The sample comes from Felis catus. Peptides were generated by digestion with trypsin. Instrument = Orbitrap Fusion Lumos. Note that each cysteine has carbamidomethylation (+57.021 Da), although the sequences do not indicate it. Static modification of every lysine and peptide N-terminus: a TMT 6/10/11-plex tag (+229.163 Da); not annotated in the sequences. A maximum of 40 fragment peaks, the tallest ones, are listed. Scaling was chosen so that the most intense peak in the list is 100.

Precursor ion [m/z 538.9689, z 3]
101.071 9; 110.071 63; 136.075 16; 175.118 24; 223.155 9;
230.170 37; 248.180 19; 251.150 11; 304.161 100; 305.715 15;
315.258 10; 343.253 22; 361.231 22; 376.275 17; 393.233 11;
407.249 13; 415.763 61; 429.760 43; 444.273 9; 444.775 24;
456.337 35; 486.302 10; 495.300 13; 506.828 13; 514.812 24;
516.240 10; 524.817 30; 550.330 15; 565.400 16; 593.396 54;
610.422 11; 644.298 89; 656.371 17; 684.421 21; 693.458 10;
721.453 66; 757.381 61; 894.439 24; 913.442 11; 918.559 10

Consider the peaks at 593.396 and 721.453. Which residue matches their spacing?
The gap equals 128.057 and corresponds to glutamine (Q), which has a residue mass of 128.059.

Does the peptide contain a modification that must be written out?
No, none to report.

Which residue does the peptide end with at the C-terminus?
R (arginine).

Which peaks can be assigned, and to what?
175.12 y1 +R, 304.16 y2 +E, 516.24 y4 +PD, 644.30 y6 +GA, 757.38 y7 +L, 894.44 y8 +H, 343.25 b1 +I, 456.34 b2 +L, 593.40 b3 +H, 721.45 b4 +Q, 361.23 b4++, 429.76 b5++ +H, 486.30 b6++ +L, 514.81 b7++ +G, 550.33 b8++ +A, 656.37 b10++ +PD, 315.26 a1, 565.40 a3, 693.46 a4, 223.16 int. LH-CO, 251.15 int. LH, 101.07 imm Q, 110.07 imm H, 230.17 intact tag

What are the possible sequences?
ILHQHLGAPDER
Match probability: 0.99

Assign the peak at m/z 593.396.
m/z 593.396 is due to b3, that is, the first 3 residues (ILH), charge 1+.